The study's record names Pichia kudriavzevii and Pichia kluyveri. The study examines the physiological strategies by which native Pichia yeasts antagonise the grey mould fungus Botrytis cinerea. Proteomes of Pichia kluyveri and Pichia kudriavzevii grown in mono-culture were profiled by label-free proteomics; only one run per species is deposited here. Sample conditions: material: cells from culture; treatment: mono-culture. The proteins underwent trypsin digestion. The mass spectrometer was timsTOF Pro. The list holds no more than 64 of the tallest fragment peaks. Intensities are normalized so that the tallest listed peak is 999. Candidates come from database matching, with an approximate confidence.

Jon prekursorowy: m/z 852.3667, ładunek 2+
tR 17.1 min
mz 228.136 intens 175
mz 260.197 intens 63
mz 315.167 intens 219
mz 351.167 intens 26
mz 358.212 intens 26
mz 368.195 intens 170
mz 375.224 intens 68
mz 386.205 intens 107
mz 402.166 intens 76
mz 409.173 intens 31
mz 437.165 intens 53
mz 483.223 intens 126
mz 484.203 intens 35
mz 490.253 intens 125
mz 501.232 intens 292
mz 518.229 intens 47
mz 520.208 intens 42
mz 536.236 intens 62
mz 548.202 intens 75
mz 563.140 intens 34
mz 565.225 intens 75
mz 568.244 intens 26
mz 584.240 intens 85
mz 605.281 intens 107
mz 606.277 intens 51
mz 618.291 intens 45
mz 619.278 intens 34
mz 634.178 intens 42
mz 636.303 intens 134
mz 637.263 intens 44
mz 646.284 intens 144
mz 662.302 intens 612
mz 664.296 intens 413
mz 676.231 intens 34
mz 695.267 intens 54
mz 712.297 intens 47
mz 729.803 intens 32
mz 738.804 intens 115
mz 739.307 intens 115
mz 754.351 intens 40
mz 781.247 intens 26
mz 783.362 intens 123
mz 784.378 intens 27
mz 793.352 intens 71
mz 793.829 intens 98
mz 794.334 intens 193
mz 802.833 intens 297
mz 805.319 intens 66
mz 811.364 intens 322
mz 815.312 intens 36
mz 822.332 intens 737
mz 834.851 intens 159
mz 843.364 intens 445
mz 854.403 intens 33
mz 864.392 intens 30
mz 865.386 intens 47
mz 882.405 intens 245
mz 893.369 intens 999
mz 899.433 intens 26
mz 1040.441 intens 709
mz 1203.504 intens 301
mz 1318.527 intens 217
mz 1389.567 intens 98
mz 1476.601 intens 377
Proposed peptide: VQSADYFAC[+57.0215]GDDDIK
Conf.: almost certain, 99%
Molecular formula: C72H106N18O28S
Error: +2.6 ppm
Bond coverage: 13 of 14
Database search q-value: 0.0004
Peak labels:
ion	m/z
y2 +IK	260.197
y3 +D	375.224
y4 +D	490.253
y5 +D	605.281
y6 +G	662.302
y7 +C[+57.0215]	822.332
y8 +A	893.369
y9 +F	1040.441
y10 +Y	1203.504
y11 +D	1318.527
y12 +A	1389.567
y13 +S	1476.601
y13²⁺	738.804
y14²⁺ +Q	802.833
b2 +VQ	228.136
b3 +S	315.167
b4 +A	386.205
b5 +D	501.232
b6 +Y	664.296
b7 +F	811.364
b8 +A	882.405
y13-H2O²⁺	729.803
y14-H2O²⁺	793.829
b4-H2O	368.195
b5-H2O	483.223
b5-NH3	484.203
b6-H2O	646.284
b7-H2O	793.352
b7-NH3	794.334
b8-H2O	864.392
a4	358.212
a6	636.303
a8	854.403
precursor-H2O²⁺	843.364
internal QSAD	402.166
internal SADY	437.165
y13²⁺+i	739.307